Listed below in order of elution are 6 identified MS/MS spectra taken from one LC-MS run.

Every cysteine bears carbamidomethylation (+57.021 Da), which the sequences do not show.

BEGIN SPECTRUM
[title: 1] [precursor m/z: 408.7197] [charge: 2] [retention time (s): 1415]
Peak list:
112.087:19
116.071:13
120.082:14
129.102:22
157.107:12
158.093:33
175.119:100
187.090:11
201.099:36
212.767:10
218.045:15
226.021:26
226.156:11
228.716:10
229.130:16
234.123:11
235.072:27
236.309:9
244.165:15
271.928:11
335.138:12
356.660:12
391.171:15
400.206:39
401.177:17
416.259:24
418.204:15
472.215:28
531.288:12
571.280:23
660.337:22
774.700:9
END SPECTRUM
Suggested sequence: REDAVAR
Reliability: 0.99
Theoretical neutral mass: 815.4250 Da
Peak identities: y1 175.119, y4 416.259, y5 531.288, y6 660.337, b3 401.177, b4 472.215, b5 571.280, y1-H2O 157.107, y1-NH3 158.093, y2-NH3 229.130, parent-NH3++ 400.206, Imm-R-NH3 112.087

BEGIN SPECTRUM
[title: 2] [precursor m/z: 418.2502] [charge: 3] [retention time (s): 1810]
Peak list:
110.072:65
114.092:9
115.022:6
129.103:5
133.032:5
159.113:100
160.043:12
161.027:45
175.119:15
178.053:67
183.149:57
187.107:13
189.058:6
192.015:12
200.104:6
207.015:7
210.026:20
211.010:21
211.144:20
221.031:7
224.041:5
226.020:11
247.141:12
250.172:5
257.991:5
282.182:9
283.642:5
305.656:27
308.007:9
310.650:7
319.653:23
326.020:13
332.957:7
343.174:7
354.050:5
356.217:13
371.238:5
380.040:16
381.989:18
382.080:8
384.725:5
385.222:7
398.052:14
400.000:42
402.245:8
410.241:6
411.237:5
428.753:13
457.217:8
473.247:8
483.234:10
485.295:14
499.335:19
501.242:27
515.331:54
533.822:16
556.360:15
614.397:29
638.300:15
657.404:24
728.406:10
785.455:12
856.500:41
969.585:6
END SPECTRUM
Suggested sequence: SVPIAQTGPVRK
Reliability: 0.99
Theoretical neutral mass: 1251.7299 Da
Peak identities: y4 499.335, y4++ 250.172, y5 556.360, y6 657.404, y7 785.455, y8 856.500, y8++ 428.753, y9 969.585, y9++ 485.295, y10++ 533.822, y10+++ 356.217, b2 187.107, y1-H2O 129.103, y7-NH3++ 384.725, a2 159.113, int. PIA 282.182, int. PIAQ 410.241
Likely interfering peptide: RADGTHVINLR (3+), giving y1 175.119, b3 343.174, y3 402.245, b5 501.242, y4 515.331, y5 614.397, b6 638.300

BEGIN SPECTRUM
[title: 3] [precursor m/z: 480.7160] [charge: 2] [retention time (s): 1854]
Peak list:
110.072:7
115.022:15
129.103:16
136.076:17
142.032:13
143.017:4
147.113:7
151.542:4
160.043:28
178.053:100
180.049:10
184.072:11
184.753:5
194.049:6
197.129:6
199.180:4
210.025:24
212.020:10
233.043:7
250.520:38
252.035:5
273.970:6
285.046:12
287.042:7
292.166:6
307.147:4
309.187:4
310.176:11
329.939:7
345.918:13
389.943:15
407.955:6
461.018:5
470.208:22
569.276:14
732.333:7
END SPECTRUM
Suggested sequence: NNYVCYK
Reliability: 0.98
Theoretical neutral mass: 959.4171 Da
Peak identities: y1 147.113, y2 310.176, y3 470.208, y4 569.276, y5 732.333, y1-H2O 129.103, y2-H2O 292.166, Imm-Y 136.076

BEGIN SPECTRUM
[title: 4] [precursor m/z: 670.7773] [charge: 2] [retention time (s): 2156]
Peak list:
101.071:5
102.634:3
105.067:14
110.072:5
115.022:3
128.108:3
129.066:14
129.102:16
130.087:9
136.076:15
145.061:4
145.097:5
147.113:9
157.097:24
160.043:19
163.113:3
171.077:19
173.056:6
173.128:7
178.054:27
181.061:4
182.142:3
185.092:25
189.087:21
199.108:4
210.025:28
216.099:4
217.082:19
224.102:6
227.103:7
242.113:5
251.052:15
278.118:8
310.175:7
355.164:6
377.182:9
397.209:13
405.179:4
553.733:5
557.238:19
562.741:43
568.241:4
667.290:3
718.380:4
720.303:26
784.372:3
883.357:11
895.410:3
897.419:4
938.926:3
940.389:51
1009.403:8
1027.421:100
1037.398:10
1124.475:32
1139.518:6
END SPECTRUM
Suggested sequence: TDPSGYYCSYK
Reliability: 0.99
Theoretical neutral mass: 1339.5391 Da
Peak identities: y1 147.113, y2 310.175, y3 397.209, y4 557.238, y5 720.303, y7 940.389, y8 1027.421, y9 1124.475, y9++ 562.741, b2 217.082, y1-H2O 129.102, y1-NH3 130.087, y8-H2O 1009.403, y9-H2O++ 553.733, a2 189.087, int. SG 145.061, int. PS-CO 157.097, int. PS 185.092, int. PSG-H2O 224.102, int. PSG 242.113, int. PSGY 405.179, int. PSGYY 568.241, Imm-Y 136.076

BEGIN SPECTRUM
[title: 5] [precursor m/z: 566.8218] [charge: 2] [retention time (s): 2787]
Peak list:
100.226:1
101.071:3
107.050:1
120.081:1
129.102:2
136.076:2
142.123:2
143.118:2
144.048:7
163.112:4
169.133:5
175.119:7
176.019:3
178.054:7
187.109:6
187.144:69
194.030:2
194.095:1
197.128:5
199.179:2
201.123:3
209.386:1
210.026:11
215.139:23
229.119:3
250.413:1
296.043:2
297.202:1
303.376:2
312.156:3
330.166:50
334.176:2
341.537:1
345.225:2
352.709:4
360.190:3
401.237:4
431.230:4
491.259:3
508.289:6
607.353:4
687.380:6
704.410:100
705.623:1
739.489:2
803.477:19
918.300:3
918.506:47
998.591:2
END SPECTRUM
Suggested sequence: TLDVPVYAVR
Reliability: 0.99
Theoretical neutral mass: 1131.6288 Da
Peak identities: y1 175.119, y3 345.225, y4 508.289, y5 607.353, y6 704.410, y6++ 352.709, y7 803.477, y8 918.506, b2 215.139, b3 330.166, y4-NH3 491.259, y6-NH3 687.380, b2-H2O 197.128, b3-H2O 312.156, a2 187.144, int. LD-CO 201.123, int. LD 229.119, int. VYA 334.176, int. PVY 360.190, int. PVYA 431.230, Imm-Y 136.076

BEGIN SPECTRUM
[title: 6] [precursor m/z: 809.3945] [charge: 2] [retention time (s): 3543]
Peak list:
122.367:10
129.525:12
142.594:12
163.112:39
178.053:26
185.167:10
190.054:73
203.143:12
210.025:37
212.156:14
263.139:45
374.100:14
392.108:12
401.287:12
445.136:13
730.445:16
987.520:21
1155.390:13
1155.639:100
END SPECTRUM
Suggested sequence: [Acetyl]-M[Oxidation]DSAPAQEVTELLR
Reliability: 0.90
Theoretical neutral mass: 1616.7716 Da
Peak identities: y3 401.287, y6 730.445, y10 1155.639, b1 190.054, b3 392.108, b3-H2O 374.100, b4-H2O 445.136

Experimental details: Digestion protease: trypsin. Tandem mass spectra were obtained on Q Exactive by means of HCD fragmentation.